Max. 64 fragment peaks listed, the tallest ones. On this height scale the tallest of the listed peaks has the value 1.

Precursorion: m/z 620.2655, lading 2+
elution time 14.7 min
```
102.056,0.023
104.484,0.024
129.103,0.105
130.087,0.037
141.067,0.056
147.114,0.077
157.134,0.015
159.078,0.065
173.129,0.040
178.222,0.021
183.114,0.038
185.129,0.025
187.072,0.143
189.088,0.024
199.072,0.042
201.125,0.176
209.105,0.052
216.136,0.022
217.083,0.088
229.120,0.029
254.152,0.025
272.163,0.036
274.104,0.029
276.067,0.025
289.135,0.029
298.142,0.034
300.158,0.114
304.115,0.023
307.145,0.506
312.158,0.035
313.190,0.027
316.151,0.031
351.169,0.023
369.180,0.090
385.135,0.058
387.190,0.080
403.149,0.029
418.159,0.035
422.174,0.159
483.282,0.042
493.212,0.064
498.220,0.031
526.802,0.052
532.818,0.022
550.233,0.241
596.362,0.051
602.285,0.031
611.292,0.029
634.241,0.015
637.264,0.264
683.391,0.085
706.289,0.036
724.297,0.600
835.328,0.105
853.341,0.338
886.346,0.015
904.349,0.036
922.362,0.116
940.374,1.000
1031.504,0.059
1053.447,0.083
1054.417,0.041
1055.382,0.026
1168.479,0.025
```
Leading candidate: ADISESSGADC(cam)K 99%
PTMs: carbamidomethylation on C11
Calculated monoisotopic mass: 1238.5085 Da
Precursor mass error: +6.4 ppm
Cleavages seen: 11 of 11
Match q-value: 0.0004
Specificity: one end was not made by the enzyme
Peak assignments: 102.056 Imm-E | 129.103 y1-H2O | 130.087 y1-NH3 | 147.114 y1 | 159.078 a2 | 173.129 int. IS-CO | 183.114 int. IS-H2O | 187.072 b2 | 189.088 int. SE-CO | 199.072 int. SE-H2O | 201.125 int. IS | 217.083 int. SE | 229.120 int. DI | 272.163 a3 | 276.067 int. DC(cam) | 289.135 y2-H2O | 298.142 int. DIS-H2O | 300.158 b3 | 304.115 int. SES | 307.145 y2 | 316.151 int. DIS | 369.180 b4-H2O | 387.190 b4 | 422.174 y3 | 493.212 y4 | 498.220 b5-H2O | 550.233 y5 | 637.264 y6 | 706.289 y7-H2O | 724.297 y7 | 835.328 y8-H2O | 853.341 y8 | 922.362 y9-H2O | 940.374 y9 | 1168.479 y11

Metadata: For these measurements the instrument was Orbitrap Fusion ETD and fragmentation was done by HCD. Sample: chemically synthesised peptides.